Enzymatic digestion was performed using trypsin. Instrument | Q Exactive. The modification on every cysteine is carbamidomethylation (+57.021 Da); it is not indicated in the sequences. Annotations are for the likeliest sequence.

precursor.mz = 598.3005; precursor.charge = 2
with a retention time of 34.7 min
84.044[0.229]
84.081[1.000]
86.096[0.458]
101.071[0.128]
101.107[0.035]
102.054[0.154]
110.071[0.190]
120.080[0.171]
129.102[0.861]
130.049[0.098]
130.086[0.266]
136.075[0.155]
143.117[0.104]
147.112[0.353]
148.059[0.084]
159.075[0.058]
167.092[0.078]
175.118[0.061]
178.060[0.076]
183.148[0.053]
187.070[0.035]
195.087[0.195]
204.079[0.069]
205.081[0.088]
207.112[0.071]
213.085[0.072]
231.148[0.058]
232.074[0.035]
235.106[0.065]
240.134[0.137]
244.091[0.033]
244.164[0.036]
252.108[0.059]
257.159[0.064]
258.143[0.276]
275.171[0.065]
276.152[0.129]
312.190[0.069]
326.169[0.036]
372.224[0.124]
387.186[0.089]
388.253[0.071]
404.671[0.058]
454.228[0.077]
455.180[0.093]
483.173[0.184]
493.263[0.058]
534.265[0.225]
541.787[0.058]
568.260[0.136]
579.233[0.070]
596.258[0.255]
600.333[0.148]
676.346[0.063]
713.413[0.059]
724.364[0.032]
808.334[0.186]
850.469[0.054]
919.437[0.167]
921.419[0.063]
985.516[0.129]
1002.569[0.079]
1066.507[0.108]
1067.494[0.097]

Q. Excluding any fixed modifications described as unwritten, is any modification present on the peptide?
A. No, nothing to report.

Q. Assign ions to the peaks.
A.
  147.112 y1 +K
  275.171 y2 +Q
  388.253 y3 +I
  600.333 y5 +PD
  713.413 y6 +L
  850.469 y7 +H
  232.074 b2 +CA
  483.173 b4 +NH
  596.258 b5 +L
  808.334 b7 +PD
  404.671 b7++
  921.419 b8 +I
  129.102 y1-H2O
  130.086 y1-NH3
  257.159 y2-H2O
  258.143 y2-NH3
  579.233 b5-NH3
  204.079 a2
  455.180 a4
  568.260 a5
  326.169 internal LPD
  454.228 internal PDIQ
  84.044 imm. Q-NH3
  84.081 imm. K-NH3
  86.096 imm. L/I
  101.071 imm. Q
  101.107 imm. K
  110.071 imm. H

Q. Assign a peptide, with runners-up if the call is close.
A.
#1 CANHLPDIQK, probability 0.99

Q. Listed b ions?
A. b2, b4, b5, b7 and b8.

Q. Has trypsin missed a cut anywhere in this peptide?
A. There are none.